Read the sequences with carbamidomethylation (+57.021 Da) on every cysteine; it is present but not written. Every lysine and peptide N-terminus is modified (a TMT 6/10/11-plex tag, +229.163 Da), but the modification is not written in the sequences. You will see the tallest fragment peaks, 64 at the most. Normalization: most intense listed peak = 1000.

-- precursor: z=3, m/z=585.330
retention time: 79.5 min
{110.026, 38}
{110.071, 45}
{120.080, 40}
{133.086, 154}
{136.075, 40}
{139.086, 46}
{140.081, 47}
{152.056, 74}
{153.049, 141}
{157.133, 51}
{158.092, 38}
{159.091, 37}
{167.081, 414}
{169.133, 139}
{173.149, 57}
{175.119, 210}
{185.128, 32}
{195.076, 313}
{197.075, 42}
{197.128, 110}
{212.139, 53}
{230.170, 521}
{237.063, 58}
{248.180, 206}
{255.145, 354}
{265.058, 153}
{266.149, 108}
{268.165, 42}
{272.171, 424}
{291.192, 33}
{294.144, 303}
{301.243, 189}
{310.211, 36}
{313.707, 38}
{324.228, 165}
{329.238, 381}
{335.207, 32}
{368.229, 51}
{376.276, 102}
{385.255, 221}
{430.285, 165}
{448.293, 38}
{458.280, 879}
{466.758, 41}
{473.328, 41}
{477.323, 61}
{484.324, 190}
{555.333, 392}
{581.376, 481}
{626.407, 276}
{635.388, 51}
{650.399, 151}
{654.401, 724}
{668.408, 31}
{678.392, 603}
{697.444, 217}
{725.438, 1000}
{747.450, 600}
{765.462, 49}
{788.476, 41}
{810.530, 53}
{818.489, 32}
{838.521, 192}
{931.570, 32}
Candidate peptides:
* VEPVALAPS(ph)PVIPR [0.99]
Share of listed intensity explained: 71%; Bonds covered: 11 of 13; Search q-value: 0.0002; Species: Homo sapiens; Order taken from the database: A7-S9
Peak identities: 157.13 AL-CO internal; 158.09 y1-NH3+; 169.13 PV-CO internal; 175.12 y1+; 185.13 AL internal; 197.13 PV internal; 230.17 intact tag; 237.06 PS(ph)-CO internal; 255.15 y2-NH3+; 265.06 PS(ph) internal; 268.17 PVA internal; 272.17 y2+; 291.19 y5++; 301.24 a1+; 310.21 PVI internal; 329.24 b1+; 368.23 y3-NH3+; 385.26 y3+; 430.29 a2+; 458.28 b2+; 484.32 y4+; 555.33 b3+; 581.38 y5+; 626.41 a4+; 650.40 y6-H3PO4+; 654.40 b4+; 697.44 a5+; 725.44 b5+; 747.45 y7-H3PO4+; 810.53 a6+; 818.49 y8-H3PO4+; 838.52 b6+; 931.57 y9-H3PO4+

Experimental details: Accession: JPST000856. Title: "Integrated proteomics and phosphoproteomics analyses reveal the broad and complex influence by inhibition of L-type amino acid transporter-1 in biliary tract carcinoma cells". Taxonomy: Homo sapiens. The sample: strain: HuCCT1; material: biliary tract cancer cells; extract: IMAC phosphopeptide enrichment. Cleavage enzyme: trypsin. Instrument used: Q Exactive.